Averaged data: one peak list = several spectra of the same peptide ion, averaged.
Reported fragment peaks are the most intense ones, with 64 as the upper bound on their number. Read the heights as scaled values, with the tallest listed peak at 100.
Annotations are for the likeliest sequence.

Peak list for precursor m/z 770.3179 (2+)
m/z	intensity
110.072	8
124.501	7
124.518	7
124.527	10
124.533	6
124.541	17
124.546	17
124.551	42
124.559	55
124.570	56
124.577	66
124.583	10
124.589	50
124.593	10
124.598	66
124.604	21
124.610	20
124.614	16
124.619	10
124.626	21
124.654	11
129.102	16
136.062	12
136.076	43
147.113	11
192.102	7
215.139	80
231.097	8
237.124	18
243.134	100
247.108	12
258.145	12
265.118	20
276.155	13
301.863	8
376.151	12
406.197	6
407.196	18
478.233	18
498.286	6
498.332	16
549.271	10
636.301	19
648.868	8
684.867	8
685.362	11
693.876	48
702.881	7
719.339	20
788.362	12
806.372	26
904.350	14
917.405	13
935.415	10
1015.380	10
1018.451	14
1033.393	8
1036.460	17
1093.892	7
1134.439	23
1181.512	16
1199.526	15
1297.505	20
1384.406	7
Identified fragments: 147.113 y1 | 276.155 y2 | 407.196 y3 | 478.233 y4 | 549.271 y5 | 1033.393 y9 | 1134.439 y10 | 1297.505 y11 | 243.134 b2 | 406.197 b3 | 129.102 y1-H2O | 258.145 y2-H2O | 719.339 y7-H3PO4 | 935.415 y9-H3PO4 | 1015.380 y9-H2O | 1036.460 y10-H3PO4 | 1199.526 y11-H3PO4 | 215.139 a2 | 136.076 Imm-Y
Best candidate: IEYTEST(+79.97)SAAMEK - moderate, 65%; else IEYTES(+79.97)TSAAMEK - very low, 20%; else IEYTESTS(+79.97)AAMEK - very low, 10%
Same sequence; the site is what is uncertain.
Protein: Bifunctional chorismate mutase/prephenate dehydratase (pheA, P0A9J8) | Protein positions: 228-240

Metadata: organism=Escherichia coli. The fragments were produced by HCD.